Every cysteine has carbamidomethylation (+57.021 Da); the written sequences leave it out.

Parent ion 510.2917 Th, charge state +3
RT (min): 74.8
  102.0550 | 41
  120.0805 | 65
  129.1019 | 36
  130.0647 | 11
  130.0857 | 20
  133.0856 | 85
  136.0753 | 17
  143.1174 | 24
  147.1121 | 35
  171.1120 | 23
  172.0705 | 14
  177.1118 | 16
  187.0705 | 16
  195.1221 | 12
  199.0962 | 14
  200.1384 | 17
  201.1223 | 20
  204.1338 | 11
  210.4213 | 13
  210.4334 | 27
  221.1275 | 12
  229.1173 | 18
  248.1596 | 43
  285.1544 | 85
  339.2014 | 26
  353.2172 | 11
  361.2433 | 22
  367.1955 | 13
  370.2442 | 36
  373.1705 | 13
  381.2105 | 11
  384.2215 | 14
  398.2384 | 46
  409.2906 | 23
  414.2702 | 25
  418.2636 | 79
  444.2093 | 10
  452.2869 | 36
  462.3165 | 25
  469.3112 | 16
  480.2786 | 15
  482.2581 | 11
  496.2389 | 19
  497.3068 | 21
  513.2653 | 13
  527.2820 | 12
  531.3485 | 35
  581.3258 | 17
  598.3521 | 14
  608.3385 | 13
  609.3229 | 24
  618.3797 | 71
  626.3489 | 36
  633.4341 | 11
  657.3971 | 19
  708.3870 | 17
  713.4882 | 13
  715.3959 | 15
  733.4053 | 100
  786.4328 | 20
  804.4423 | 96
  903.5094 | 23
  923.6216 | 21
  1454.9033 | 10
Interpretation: LGNIVEVADSLGLTK
Match confidence: very high, 99%
Molecular formula: C67H117N17O23 | Calculated monoisotopic mass: 1527.8508 Da | Share of listed intensity explained: 64% | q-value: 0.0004 | From protein: LOW QUALITY PROTEIN: transforming growth factor-beta-induced protein ig-h3-like (LOC116308386, A0A6P8JA81) | Location: 355-369 | Observed mass: 1527.853 Da | Order not shown by the fragments: none
Fragment ions:
y7: 733.4053
y8: 804.4423
b3: 285.1544
y4: 418.2636
y6: 618.3797
b4: 398.2384
y2: 248.1596
immonium E: 102.0550
b6: 626.3489
y1-H2O: 129.1019
a4: 370.2442
y1: 147.1121
y5: 531.3485
a2: 143.1174
b6-NH3: 609.3229
b2: 171.1120
y9: 903.5094
y3: 361.2433
b5: 497.3068
y4-NH3++: 201.1223
y1-NH3: 130.0857
y8-H2O: 786.4328
internal VE: 229.1173
y14++: 708.3870
a5: 469.3112
internal AD: 187.0705
y7-H2O: 715.3959
b5-NH3: 480.2786
internal GNIV: 384.2215
internal GN: 172.0705
a6: 598.3521
b6-H2O: 608.3385
internal VADS: 373.1705
b4-NH3: 381.2105

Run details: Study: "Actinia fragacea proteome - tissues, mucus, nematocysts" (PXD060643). Species sampled: Actinia fragacea. Experimental condition: material: nematocysts; extract: SDT buffer protein extract, trypsin digest. Enzyme: trypsin. The data come from Q Exactive HF.